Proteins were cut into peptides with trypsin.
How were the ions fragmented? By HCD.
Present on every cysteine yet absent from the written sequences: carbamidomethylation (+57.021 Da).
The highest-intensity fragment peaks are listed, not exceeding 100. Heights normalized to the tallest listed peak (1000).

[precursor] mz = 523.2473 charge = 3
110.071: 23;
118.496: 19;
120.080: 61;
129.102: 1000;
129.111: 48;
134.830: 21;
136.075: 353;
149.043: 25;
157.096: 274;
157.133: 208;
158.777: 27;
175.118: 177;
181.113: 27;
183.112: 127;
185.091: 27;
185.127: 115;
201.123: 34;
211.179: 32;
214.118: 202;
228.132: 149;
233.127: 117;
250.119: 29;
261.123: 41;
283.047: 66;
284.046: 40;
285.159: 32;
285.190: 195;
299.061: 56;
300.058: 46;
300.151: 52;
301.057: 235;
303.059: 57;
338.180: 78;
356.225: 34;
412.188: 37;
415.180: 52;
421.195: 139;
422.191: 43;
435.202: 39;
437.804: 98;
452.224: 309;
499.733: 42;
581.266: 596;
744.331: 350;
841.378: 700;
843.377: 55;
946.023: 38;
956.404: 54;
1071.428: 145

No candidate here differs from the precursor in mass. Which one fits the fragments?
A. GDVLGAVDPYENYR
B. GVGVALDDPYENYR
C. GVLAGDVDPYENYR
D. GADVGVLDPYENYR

B = GVGVALDDPYENYR.

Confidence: near certain, 99%
Fragment ions:
y1	175.118
y2	338.180
y3	452.224
y4	581.266
y5	744.331
y6	841.378
y6^2+	421.195
y7	956.404
y8	1071.428
b2	157.096
b3	214.118
y3-NH3	435.202
y6-H2O^2+	412.188
a2	129.102
AL-CO internal	157.133
AL internal	185.127
GVA internal	228.132
PY-CO internal	233.127
PY internal	261.123
ALDD internal	415.180
Y immonium	136.075